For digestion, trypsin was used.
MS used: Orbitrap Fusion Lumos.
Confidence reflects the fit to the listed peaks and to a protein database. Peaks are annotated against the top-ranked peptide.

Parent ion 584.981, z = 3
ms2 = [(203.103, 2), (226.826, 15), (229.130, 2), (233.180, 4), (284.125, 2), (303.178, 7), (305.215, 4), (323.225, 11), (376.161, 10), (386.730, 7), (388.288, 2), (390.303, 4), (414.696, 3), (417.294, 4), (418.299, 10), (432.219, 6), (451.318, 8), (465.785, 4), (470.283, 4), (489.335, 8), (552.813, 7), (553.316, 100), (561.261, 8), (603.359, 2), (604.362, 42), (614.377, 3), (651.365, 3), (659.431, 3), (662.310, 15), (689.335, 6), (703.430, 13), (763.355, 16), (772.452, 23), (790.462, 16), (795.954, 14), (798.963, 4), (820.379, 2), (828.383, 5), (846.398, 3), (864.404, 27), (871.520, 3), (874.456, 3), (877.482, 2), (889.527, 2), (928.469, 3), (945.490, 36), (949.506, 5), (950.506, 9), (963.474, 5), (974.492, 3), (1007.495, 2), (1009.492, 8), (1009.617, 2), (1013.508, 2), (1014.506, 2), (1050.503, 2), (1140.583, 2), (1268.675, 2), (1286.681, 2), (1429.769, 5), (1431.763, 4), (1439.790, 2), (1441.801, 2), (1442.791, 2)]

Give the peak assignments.
303.178 y2 | 432.219 y3 | 561.261 y4 | 662.310 y5 | 763.355 y6 | 864.404 y7 | 963.474 y8 | 1050.503 y9 | 418.299 b1 | 489.335 b2 | 604.362 b3 | 703.430 b4 | 790.462 b5 | 889.527 b6 | 846.398 y7-H2O | 772.452 b5-H2O | 871.520 b6-H2O | 390.303 a1 | 305.215 tag ion

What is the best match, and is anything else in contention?
[+304.2071]-IADVSVTTTEEQR - 0.99

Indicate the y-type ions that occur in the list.
y2, y3, y4, y5, y6, y7, y8 and y9.

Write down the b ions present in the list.
b1, b2, b3, b4, b5 and b6.

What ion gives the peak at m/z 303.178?
m/z 303.178 is labelled y2, which refers to the last 2 residues (QR), charge 1+.